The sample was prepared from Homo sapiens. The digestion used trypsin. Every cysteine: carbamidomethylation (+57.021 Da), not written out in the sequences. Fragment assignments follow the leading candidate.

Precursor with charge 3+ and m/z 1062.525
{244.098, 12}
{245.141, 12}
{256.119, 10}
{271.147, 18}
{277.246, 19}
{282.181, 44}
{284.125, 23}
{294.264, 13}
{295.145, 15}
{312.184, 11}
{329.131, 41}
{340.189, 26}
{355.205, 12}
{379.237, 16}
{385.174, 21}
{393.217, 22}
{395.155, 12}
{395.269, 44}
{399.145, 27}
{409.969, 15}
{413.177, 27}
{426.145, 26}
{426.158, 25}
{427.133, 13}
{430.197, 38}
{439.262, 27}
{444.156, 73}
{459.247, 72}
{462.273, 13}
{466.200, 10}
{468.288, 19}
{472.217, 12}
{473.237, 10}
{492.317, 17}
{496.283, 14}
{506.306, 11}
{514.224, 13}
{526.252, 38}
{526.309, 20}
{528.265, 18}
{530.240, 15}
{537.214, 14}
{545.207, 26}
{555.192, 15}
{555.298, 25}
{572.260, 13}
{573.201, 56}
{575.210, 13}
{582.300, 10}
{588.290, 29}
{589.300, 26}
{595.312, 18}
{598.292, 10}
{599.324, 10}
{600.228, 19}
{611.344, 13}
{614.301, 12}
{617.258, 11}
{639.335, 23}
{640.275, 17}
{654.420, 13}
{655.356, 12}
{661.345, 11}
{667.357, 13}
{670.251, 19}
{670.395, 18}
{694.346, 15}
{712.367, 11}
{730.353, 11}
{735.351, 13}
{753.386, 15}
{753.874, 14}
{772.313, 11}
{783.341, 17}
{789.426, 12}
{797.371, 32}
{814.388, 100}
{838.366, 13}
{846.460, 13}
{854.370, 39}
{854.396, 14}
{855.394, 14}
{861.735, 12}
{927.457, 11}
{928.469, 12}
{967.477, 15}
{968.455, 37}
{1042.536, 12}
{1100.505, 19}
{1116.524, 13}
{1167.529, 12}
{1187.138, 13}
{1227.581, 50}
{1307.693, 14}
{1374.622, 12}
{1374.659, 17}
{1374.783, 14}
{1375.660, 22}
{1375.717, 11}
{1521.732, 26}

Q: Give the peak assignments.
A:
459.247	y(3) +FHR
588.290	y(4) +Q(+0.98)
814.388	y(6) +PE
927.457	y(7) +L
1227.581	y(10) +GEN
614.301	y(10)++
1374.659	y(11) +F
1521.732	y(12) +F
329.131	b(3) +CPA
444.156	b(4) +D
573.201	b(5) +E
670.251	b(6) +P
783.341	b(7) +L
854.370	b(8) +A
797.371	y(6)-NH3
426.145	b(4)-H2O
555.192	b(5)-H2O
545.207	a(5)
282.181	PLA internal
284.125	PAD internal
340.189	EPL internal
395.269	PLAI internal
468.288	KPEI internal
526.309	PLAIM internal
640.275	PEQ(+0.98)FH internal
1375.660	y(11) isotope

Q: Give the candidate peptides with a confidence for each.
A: CPADEPLAIMKPEIVFFGENLPEQ(+0.98)FHR [almost certain, 98%]

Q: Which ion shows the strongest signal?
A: The peak at m/z 814.388 belongs to y(6), i.e. the last 6 residues (PEQFHR), charge 1+.

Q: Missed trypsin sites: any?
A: There are none.

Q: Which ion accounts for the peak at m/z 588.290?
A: Ion y(4) is the peak at m/z 588.290: the last 4 residues (QFHR), charge 1+.

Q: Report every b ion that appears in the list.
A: b3, b4, b5, b6, b7 and b8.